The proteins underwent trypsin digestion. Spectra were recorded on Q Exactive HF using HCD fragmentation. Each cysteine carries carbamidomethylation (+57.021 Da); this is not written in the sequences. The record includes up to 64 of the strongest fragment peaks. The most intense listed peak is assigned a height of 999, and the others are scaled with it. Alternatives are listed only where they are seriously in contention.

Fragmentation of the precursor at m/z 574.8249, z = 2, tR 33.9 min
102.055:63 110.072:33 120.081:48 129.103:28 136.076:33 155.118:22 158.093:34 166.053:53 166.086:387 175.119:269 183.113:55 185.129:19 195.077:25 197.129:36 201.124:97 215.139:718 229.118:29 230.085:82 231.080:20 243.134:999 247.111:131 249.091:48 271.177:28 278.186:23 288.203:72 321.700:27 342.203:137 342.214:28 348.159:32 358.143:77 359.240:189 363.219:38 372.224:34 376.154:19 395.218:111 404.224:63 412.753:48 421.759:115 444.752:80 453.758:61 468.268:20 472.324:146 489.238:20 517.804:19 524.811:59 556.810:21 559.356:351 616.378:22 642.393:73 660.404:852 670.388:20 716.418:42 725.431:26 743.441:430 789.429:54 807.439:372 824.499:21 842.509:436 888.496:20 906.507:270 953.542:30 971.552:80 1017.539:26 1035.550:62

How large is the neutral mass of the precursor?
In daltons, 1147.635, from (m/z − 1.00728) × 2.

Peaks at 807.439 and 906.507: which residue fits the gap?
They sit 99.068 apart, and that matches valine (V) (residue mass 99.068).

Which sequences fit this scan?
1. LEVM(ox)TSIALR, firm

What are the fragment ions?
b2+ at 243.134; y6+ at 660.404; a2+ at 215.139; y8-CH4SO+ at 842.509; y7-CH4SO+ at 743.441; y7+ at 807.439; y5+ at 559.356; y8+ at 906.507; y1+ at 175.119; y3+ at 359.240; y4+ at 472.324; b3+ at 342.203; internal VM(ox) at 247.111; y8-CH4SO++ at 421.759; y7-H2O++ at 395.218; internal SI at 201.124; y8-H2O++ at 444.752; y9-CH4SO+ at 971.552; internal EVM(ox)-H2O at 358.143; y6-H2O+ at 642.393; y2+ at 288.203; y7++ at 404.224; imm(E) at 102.055; y9+ at 1035.550; y8++ at 453.758; internal SI-H2O at 183.113; y7-H2O+ at 789.429; internal M(ox)T at 249.091; y1-NH3+ at 158.093; y7-CH4SO++ at 372.224; internal VM(ox)T at 348.159; internal EV at 229.118; y3-NH3+ at 342.214; y2-NH3+ at 271.177; y6-H2O++ at 321.700; y9-H2O+ at 1017.539; b4+ at 489.238; y8-H2O+ at 888.496; internal M(ox)T-H2O at 231.080; internal IA at 185.129; internal EVM(ox) at 376.154

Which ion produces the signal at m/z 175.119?
The identity of the m/z 175.119 peak is y1+: the last residue (R), charge 1+.

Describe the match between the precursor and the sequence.
Compared with the calculated m/z (574.8208), the error amounts to +7.1 ppm.

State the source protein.
Glutenin, low molecular weight subunit 1D1 (P10386, Triticum aestivum), residues 268 to 277; the same sequence is also encoded elsewhere (other genes: 215).